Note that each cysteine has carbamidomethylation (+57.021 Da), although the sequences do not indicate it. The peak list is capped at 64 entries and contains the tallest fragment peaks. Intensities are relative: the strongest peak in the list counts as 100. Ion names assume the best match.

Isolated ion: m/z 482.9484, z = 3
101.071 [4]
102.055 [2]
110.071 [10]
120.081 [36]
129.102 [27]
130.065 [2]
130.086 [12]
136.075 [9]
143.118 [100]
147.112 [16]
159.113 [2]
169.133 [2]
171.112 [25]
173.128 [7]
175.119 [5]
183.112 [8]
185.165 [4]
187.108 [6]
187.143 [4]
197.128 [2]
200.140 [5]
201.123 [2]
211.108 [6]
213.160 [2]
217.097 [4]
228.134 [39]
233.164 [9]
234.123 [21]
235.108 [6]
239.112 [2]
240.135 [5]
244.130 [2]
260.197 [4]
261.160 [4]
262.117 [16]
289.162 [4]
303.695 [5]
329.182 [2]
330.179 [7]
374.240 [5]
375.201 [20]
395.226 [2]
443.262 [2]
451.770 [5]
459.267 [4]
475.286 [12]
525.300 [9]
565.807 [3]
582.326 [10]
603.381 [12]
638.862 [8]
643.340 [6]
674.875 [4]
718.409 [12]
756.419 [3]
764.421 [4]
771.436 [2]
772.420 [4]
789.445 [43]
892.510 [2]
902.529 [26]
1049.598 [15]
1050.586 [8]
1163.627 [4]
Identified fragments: y1 (147.11); y2 (260.20); y3 (374.24); y4 (475.29); y5 (603.38); y6 (718.41); y7 (789.45); y7²⁺ (395.23); y8 (902.53); y8²⁺ (451.77); y9 (1049.60); y9²⁺ (525.30); y10 (1163.63); y10²⁺ (582.33); y11²⁺ (638.86); y12³⁺ (459.27); b2 (171.11); y1-H2O (129.10); y1-NH3 (130.09); y7-H2O (771.44); y7-NH3 (772.42); a2 (143.12); internal VI-CO (185.17); internal IN-CO (200.14); internal VI (213.16); internal IN (228.13); internal FL-CO (233.16); internal NF-CO (234.12); internal DK (244.13); internal FL (261.16); internal NF (262.12); internal TNL (329.18); internal INF (375.20); immonium F (120.08)
Best match: AVINFLADKTNLK, secure
Modified residues: none | Monoisotopic mass: 1445.8242 Da | Precursor error: -0.6 ppm | Intensity explained: 79% | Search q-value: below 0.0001 | Measured neutral mass: 1445.823 Da

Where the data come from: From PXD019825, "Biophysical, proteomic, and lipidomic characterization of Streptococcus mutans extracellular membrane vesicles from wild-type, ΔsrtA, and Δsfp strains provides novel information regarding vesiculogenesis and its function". Taxon: Streptococcus mutans serotype C. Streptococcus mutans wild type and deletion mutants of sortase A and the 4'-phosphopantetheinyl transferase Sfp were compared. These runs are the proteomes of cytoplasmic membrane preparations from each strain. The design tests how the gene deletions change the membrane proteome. Enzymatic digestion was performed using trypsin. The instrument used was Q Exactive HF.